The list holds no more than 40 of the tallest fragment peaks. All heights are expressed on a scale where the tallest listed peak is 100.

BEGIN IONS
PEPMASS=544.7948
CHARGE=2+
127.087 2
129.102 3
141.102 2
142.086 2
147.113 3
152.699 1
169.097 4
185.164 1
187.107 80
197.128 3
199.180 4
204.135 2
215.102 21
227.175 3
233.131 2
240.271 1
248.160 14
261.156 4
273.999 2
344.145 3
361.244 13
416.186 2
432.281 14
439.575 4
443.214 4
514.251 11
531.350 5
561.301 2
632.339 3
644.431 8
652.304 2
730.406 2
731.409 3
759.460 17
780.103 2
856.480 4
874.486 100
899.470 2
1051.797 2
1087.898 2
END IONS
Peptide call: DVDDLVALTK
Confidence in the match: high
Mods: none; Theoretical neutral mass: 1087.5761 Da; Share of listed intensity explained: 80%; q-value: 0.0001; Stretches of unproven order: D1-V2
Peak identities: 129.102 is y1-H2O | 147.113 is y1 | 187.107 is a2 | 215.102 is b2 | 248.160 is y2 | 344.145 is int(DDL) | 361.244 is y3 | 432.281 is y4 | 443.214 is int(VDDL) | 531.350 is y5 | 644.431 is y6 | 759.460 is y7 | 856.480 is y8-H2O | 874.486 is y8

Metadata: The sample was prepared from Arabidopsis thaliana. Peptides were produced with trypsin as the protease. Instrument | Q Exactive. Processing: isotope clusters collapsed and converted to charge 1; other peaks left as measured.